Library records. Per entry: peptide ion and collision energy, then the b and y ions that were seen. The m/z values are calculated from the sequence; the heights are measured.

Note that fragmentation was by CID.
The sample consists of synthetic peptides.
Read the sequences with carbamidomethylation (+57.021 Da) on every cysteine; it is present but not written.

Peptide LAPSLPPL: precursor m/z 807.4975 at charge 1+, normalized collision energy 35
BEGIN PEAKS
229.155 = 40 y2
326.207 = 999 y3
439.292 = 30 y4
482.297 = 130 b5
579.350 = 60 b6
623.376 = 609 y6
676.403 = 10 b7
END PEAKS

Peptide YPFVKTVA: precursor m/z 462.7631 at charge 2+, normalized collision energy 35
BEGIN PEAKS
261.123 = 140 b2
332.705 = 90 y6^2
381.231 = 999 y7^2
408.192 = 50 b3
418.266 = 280 y4
507.260 = 40 b4
517.334 = 110 y5
635.355 = 60 b5
664.403 = 420 y6
736.403 = 20 b6
761.456 = 130 y7
835.471 = 40 b7
END PEAKS

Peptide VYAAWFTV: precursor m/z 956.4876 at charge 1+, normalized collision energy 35
BEGIN PEAKS
334.176 = 50 b3
405.213 = 50 b4
552.282 = 190 y4
591.293 = 330 b5
623.319 = 40 y5
694.356 = 80 y6
738.361 = 999 b6
839.409 = 340 b7
857.419 = 20 y7
END PEAKS

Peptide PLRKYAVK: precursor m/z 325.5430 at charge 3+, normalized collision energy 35
BEGIN PEAKS
147.113 = 150 y1
184.126 = 20 b3^2
211.144 = 30 b2
240.644 = 60 y4^2
246.181 = 60 y2
248.174 = 160 b4^2
304.692 = 50 y5^2
317.218 = 90 y3
329.705 = 20 b5^2
365.224 = 150 b6^2
367.245 = 20 b3
382.742 = 220 y6^2
414.758 = 999 b7^2
439.285 = 809 y7^2
480.282 = 60 y4
495.340 = 70 b4
658.404 = 20 b5
END PEAKS

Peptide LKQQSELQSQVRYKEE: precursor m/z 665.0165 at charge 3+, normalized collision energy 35
BEGIN PEAKS
242.186 = 121 b2
277.103 = 33 y2
370.245 = 88 b3
405.198 = 22 y3
412.219 = 11 y6^2
476.248 = 11 y7^2
478.264 = 11 b8^2
498.303 = 33 b4
519.764 = 66 y8^2
521.780 = 22 b9^2
568.261 = 66 y4
583.794 = 88 y9^2
585.336 = 55 b5
585.809 = 33 b10^2
635.344 = 44 b11^2
640.336 = 143 y10^2
704.857 = 77 y11^2
713.394 = 55 b12^2
714.378 = 33 b6
724.362 = 88 y5
748.373 = 285 y12^2
794.926 = 220 b13^2
812.402 = 252 y13^2
823.431 = 66 y6
827.462 = 318 b7
858.973 = 263 b14^2
876.432 = 999 y14^2
923.495 = 132 b15^2
940.479 = 22 y15^2
951.489 = 44 y7
955.521 = 11 b8
1038.521 = 88 y8
1042.553 = 121 b9
1166.580 = 22 y9
END PEAKS

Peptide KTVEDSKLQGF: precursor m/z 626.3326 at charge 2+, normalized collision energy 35
BEGIN PEAKS
223.108 = 40 y2
230.150 = 80 b2
329.218 = 80 b3
330.664 = 30 b6^2
351.166 = 130 y3
394.711 = 50 b7^2
451.253 = 40 b8^2
458.261 = 170 b4
462.227 = 20 y8^2
464.250 = 100 y4
511.761 = 40 y9^2
515.282 = 410 b9^2
543.793 = 170 b10^2
562.285 = 30 y10^2
573.288 = 609 b5
592.345 = 120 y5
660.320 = 190 b6
679.377 = 799 y6
788.415 = 350 b7
794.404 = 529 y7
901.499 = 529 b8
923.447 = 509 y8
1022.515 = 709 y9
1029.557 = 80 b9
1086.579 = 10 b10
1123.563 = 999 y10
END PEAKS

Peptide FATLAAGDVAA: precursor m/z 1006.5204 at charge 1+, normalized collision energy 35
BEGIN PEAKS
503.246 = 45 y6
504.282 = 23 b5
574.283 = 57 y7
575.319 = 79 b6
632.340 = 45 b7
687.367 = 23 y8
747.367 = 227 b8
788.415 = 34 y9
846.436 = 999 b9
917.473 = 726 b10
END PEAKS

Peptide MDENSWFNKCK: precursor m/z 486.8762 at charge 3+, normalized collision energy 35
BEGIN PEAKS
247.075 = 40 b2
542.256 = 40 y8^2
606.777 = 200 y9^2
656.758 = 20 b10^2
664.290 = 999 y10^2
696.350 = 20 y5
END PEAKS

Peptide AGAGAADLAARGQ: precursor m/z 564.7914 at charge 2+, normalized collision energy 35
BEGIN PEAKS
200.103 = 30 b3
204.098 = 150 y2
257.124 = 90 b4
328.162 = 300 b5
360.199 = 609 y3
399.199 = 250 b6
401.214 = 20 y8^2
431.236 = 999 y4
436.733 = 10 y9^2
463.246 = 110 b11^2
465.244 = 80 y10^2
491.757 = 90 b12^2
500.762 = 250 y11^2
502.273 = 999 y5
514.226 = 220 b7
529.273 = 90 y12^2
615.357 = 509 y6
627.310 = 370 b8
698.347 = 470 b9
730.384 = 889 y7
769.384 = 310 b10
801.421 = 969 y8
872.458 = 120 y9
925.485 = 759 b11
929.480 = 160 y10
982.506 = 230 b12
1000.517 = 20 y11
END PEAKS

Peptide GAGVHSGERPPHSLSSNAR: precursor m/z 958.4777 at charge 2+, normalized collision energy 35
BEGIN PEAKS
422.215 = 110 b5
447.231 = 70 y4
474.736 = 70 b10^2
509.247 = 90 b6
533.275 = 30 y10^2
534.263 = 50 y5
566.268 = 20 b7
611.326 = 270 y11^2
647.347 = 20 y6
675.847 = 10 y12^2
691.850 = 20 b14^2
695.311 = 260 b8
704.358 = 50 y13^2
734.379 = 90 y7
735.366 = 30 b15^2
747.874 = 60 y14^2
778.882 = 50 b16^2
816.404 = 100 y15^2
835.903 = 110 b17^2
851.412 = 609 b9
894.448 = 170 y17^2
929.967 = 60 y18^2
968.491 = 60 y9
1065.544 = 999 y10
1182.576 = 80 b12
1221.645 = 110 y11
1382.692 = 40 b14
1741.836 = 70 b18
END PEAKS

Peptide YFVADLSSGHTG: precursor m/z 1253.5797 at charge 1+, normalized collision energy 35
BEGIN PEAKS
458.199 = 60 y5
545.231 = 130 y6
658.315 = 240 y7
709.356 = 50 b6
773.342 = 120 y8
796.388 = 30 b7
844.380 = 140 y9
883.420 = 30 b8
940.441 = 70 b9
943.448 = 120 y10
1077.500 = 959 b10
1090.516 = 30 y11
1178.548 = 999 b11
END PEAKS

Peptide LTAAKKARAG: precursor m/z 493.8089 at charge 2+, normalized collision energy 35
BEGIN PEAKS
215.139 = 40 b2
286.176 = 40 b3
303.178 = 40 y3
307.205 = 20 b6^2
315.706 = 40 y6^2
351.224 = 80 y7^2
357.213 = 80 b4
374.215 = 220 y4
386.743 = 420 y8^2
420.774 = 130 b8^2
437.267 = 310 y9^2
456.293 = 80 b9^2
485.308 = 999 b5
502.310 = 410 y5
613.403 = 40 b6
630.405 = 230 y6
684.440 = 20 b7
701.442 = 120 y7
772.479 = 130 y8
840.541 = 10 b8
END PEAKS

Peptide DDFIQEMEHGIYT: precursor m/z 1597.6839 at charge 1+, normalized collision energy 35
BEGIN PEAKS
590.293 = 80 y5
719.336 = 20 y6
748.315 = 40 b6
850.376 = 40 y7
879.355 = 40 b7
979.419 = 30 y8
1008.398 = 80 b8
1107.478 = 20 y9
1145.457 = 370 b9
1202.478 = 679 b10
1220.562 = 30 y10
1315.562 = 999 b11
1367.630 = 200 y11
1478.626 = 779 b12
1482.657 = 110 y12
END PEAKS

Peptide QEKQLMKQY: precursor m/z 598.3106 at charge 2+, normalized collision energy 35
BEGIN PEAKS
182.081 = 70 y1
258.108 = 88 b2
285.141 = 35 y4^2
310.140 = 333 y2
386.203 = 35 b3
438.235 = 456 y3
443.744 = 158 b7^2
469.760 = 386 y7^2
507.774 = 999 b8^2
514.262 = 53 b4
534.281 = 158 y8^2
569.275 = 298 y4
627.346 = 53 b5
682.359 = 245 y5
758.387 = 228 b6
810.418 = 158 y6
886.482 = 421 b7
938.513 = 175 y7
1014.540 = 35 b8
END PEAKS